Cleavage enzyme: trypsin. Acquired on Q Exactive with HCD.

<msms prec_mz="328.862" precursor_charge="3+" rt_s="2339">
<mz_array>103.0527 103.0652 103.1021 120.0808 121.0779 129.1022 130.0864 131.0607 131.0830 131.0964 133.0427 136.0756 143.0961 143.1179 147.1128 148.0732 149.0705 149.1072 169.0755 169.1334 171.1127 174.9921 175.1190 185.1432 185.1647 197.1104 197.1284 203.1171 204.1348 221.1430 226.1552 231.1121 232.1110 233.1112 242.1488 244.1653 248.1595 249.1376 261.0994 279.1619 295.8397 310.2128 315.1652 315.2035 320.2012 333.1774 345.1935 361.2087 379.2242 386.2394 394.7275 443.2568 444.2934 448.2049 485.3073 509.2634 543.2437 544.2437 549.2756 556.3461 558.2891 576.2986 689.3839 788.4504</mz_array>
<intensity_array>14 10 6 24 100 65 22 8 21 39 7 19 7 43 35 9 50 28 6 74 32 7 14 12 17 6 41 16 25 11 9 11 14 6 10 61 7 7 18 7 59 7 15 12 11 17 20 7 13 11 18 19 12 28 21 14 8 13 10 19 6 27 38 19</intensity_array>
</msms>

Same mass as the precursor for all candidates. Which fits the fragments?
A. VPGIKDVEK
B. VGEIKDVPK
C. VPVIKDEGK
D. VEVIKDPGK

C, peptide VPVIKDEGK. Ion types: b and y; matched: 5 for A, 3 for B, 11 for C and 3 for D.

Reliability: 99%
Peaks accounted for:
169.1334 → a2+
129.1022 → y1-H2O+
295.8397 → y8+++
197.1284 → b2+
689.3839 → y6+
147.1128 → y1+
448.2049 → y4+
576.2986 → y5+
204.1348 → y2+
130.0864 → y1-NH3+
345.1935 → y6++
443.2568 → y8++
788.4504 → y7+
394.7275 → y7++
333.1774 → y3+
315.1652 → y3-H2O+
310.2128 → internal PVI
558.2891 → y5-H2O+